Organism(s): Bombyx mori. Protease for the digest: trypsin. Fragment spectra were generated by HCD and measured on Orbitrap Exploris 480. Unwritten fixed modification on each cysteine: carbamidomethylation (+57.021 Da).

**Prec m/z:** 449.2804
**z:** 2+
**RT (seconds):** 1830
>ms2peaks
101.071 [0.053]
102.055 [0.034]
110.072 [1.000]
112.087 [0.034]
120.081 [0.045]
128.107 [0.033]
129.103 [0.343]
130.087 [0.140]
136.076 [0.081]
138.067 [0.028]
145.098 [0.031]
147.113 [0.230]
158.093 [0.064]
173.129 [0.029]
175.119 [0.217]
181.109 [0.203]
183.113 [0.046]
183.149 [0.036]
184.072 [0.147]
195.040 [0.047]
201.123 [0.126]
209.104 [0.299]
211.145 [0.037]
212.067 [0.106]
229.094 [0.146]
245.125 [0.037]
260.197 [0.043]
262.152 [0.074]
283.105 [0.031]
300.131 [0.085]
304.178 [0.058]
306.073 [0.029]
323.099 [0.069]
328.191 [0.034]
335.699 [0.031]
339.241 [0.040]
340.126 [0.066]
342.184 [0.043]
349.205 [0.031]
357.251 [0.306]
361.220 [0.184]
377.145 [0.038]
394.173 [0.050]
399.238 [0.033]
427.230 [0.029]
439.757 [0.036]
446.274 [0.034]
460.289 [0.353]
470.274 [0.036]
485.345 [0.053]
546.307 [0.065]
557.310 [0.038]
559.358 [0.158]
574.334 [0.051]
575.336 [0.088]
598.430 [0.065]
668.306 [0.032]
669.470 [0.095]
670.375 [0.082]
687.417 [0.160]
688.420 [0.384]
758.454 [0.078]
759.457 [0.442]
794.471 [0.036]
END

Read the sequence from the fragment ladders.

Neutral precursor mass: 896.546 Da, from m/z 449.2804 at charge 2+.

y-ion series, C-terminus onward, starting at 19.018 (water plus a proton):
y1 147.113: +128.095 = K
y2 260.197: +113.084 = L/I
y3 357.251: +97.054 = P
y4 485.345: +128.094 = K
y5 598.430: +113.085 = L/I
y6 669.470: +71.040 = A
Delta mass, final y ion to intact peptide (MH+): 228.08 = a gap, perhaps M + P, or N + N

b series from the N-terminal end, starting value H+ (1.007):
b2 229.094: +228.087 = a gap, perhaps M + P, or N + N
b3 300.131: +71.037 = A

Partial sequence: [gap 228.087]ALKPLK. L is written for L/I.

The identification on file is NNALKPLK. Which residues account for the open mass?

NN accounts for the 228.087 gap (calc. 228.086).
Total: 896.544 Da calculated, 896.546 Da from the precursor.

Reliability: 0.99
Annotated peaks:
- 129.103: y1-H2O
- 357.251: y3
- 147.113: y1
- 229.094: b2
- 130.087: y1-NH3
- 212.067: b2-NH3
- 669.470: y6
- 300.131: b3
- 262.152: b5-H2O++
- 598.430: y5
- 485.345: y4
- 260.197: y2
- 339.241: y3-H2O
- 283.105: b3-NH3
Probably co-isolated: HALQSALR, charge 2, m/z 448.26; its peaks: y1 175.119, b2 209.104, y4 446.274, y5 574.334, y6 687.417, y7 758.454